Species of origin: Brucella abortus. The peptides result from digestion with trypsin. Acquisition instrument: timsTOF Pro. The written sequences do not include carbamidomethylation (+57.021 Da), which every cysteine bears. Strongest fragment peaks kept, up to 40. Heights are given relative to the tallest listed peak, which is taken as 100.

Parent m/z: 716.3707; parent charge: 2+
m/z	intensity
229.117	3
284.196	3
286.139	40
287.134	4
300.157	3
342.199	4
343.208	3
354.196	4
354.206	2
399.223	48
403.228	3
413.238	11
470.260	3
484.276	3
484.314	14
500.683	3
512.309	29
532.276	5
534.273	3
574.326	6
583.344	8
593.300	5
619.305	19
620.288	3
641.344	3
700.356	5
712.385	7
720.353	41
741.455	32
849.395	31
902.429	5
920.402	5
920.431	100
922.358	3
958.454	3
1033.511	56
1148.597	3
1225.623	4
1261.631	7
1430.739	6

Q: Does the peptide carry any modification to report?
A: None to report.

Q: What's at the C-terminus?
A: Arginine (R)

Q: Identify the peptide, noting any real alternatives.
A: VADIIAETSEIDR, almost certain

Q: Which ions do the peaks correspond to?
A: internal DI 229.117; b3 286.139; internal ADI 300.157; internal DII 342.199; b4 399.223; y3 403.228; internal ADII 413.238; a5 484.314; b5 512.309; y4 532.276; b6 583.344; y5 619.305; b7 712.385; y6 720.353; y7 849.395; y8-H2O 902.429; y8 920.431; y9 1033.511; y11 1261.631